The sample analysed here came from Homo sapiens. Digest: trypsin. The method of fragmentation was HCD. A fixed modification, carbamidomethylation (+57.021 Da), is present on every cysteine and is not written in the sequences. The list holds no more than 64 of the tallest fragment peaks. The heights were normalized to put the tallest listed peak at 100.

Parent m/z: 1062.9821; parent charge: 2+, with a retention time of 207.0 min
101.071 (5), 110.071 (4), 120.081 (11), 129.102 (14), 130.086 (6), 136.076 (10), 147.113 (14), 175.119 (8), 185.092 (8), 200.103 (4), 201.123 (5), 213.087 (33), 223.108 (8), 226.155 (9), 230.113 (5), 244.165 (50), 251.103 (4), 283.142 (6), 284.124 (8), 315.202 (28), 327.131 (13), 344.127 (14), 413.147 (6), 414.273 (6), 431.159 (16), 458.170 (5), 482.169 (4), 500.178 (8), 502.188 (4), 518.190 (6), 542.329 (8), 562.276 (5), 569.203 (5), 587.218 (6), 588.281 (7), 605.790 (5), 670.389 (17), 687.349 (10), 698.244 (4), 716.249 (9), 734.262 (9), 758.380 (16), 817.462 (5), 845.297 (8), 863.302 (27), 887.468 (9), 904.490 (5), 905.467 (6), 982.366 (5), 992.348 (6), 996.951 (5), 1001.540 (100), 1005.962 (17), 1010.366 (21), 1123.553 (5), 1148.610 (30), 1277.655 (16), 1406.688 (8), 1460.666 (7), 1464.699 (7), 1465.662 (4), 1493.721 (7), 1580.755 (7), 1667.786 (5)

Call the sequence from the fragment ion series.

The precursor has m/z 1062.9821 and charge 2+, which gives a neutral mass of 2123.950 Da.

y series, read from the C-terminus, beginning at water plus a proton (19.018):
y1 147.113: +128.095 = K
y2 244.165: +97.052 = P
y3 315.202: +71.037 = A
y4 414.273: +99.071 = V
y5 542.329: +128.056 = Q
y 670.389: +128.060 = a gap that may be Q, or A + G (this step gives no order)
y 817.462: +147.073 = F
y 904.490: +87.028 = S
y 1001.540: +97.050 = P
y 1148.610: +147.070 = F
y 1277.655: +129.045 = E
y 1406.688: +129.033 = E
y 1493.721: +87.033 = S
y 1580.755: +87.034 = S
y 1667.786: +87.031 = S
Gap from the last y ion to MH+: 457.17 = an unassigned stretch

b series, read from the N-terminus, beginning at a proton (1.007):
b 327.131: +326.124 = a mass that would fit Y + Y
b 458.170: +131.039 = M

From these steps alone: {326.124}MSSSEEFPSF{128.060}QVAPK.

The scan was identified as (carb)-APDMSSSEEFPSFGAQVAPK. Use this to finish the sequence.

- (carb)-APD: calculated 326.123, observed 326.124
- GA: calculated 128.059, observed 128.060
Its calculated mass is 2123.947 Da, and the precursor gives 2123.950.

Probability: 0.99
Matched peaks:
101.071 → imm(Q)
120.081 → imm(F)
129.102 → y1-H2O
130.086 → y1-NH3
147.113 → y1
185.092 → PS internal
200.103 → AQ internal
213.087 → PD internal
226.155 → y2-H2O
244.165 → y2
315.202 → y3
327.131 → b3
344.127 → PDM internal
414.273 → y4
431.159 → PDMS internal
458.170 → b4
518.190 → PDMSS internal
542.329 → y5
588.281 → PSFGAQ internal
670.389 → y7
817.462 → y8
887.468 → y9-NH3
904.490 → y9
996.951 → y19-H2O^2+
1001.540 → y10
1005.962 → y19^2+
1148.610 → y11
1277.655 → y12
1406.688 → y13
1493.721 → y14
1580.755 → y15
1667.786 → y16